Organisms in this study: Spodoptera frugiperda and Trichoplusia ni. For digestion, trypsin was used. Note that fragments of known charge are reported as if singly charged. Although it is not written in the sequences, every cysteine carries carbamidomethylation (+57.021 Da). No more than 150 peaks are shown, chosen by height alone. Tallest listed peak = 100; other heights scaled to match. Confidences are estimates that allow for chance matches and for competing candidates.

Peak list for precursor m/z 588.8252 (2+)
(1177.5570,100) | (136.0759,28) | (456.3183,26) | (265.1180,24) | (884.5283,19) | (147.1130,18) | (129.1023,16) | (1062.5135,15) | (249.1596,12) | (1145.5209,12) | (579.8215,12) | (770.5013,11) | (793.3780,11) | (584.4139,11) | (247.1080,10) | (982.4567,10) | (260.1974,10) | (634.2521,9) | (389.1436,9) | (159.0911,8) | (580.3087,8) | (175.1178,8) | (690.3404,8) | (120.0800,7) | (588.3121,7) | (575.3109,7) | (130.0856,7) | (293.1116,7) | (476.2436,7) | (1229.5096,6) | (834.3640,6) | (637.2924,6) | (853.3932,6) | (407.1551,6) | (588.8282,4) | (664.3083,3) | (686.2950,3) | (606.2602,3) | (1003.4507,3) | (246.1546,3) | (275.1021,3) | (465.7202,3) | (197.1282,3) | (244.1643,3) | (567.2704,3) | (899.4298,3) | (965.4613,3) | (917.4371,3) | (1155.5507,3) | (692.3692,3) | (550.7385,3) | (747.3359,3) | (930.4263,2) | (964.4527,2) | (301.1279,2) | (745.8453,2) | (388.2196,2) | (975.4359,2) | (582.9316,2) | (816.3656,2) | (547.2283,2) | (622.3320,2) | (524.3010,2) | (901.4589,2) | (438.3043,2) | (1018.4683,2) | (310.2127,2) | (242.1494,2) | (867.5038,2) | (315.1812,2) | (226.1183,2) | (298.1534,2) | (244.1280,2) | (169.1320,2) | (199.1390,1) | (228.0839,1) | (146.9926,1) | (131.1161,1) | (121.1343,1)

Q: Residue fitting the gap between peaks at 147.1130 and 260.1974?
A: For a gap of 113.0844, the match is leucine or isoleucine (L/I), with residue mass 113.0841.

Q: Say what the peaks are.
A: 147.1130 [y1 +K], 260.1974 [y2 +L], 456.3183 [y4 +PV], 584.4139 [y5 +K], 770.5013 [y6 +W], 884.5283 [y7 +N], 524.3010 [y8++ +Y], 293.1116 [b2 +EY], 407.1551 [b3 +N], 917.4371 [b7], 129.1023 [y1-H2O], 130.0856 [y1-NH3], 438.3043 [y4-H2O], 867.5038 [y7-NH3], 275.1021 [b2-H2O], 389.1436 [b3-H2O], 899.4298 [b7-H2O], 265.1180 [a2], 579.8215 [parent-H2O++], 580.3087 [parent-NH3++], 310.2127 [int PVL], 136.0759 [immonium Y], 159.0911 [immonium W]

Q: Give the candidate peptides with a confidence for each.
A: EYNWKPVLK
Confidence: 0.99

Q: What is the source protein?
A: Retinoblastoma-like protein 2 (LOC113503846, A0A7E5WN52, Trichoplusia ni), residues 262 to 270.

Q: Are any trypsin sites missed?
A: No missed sites.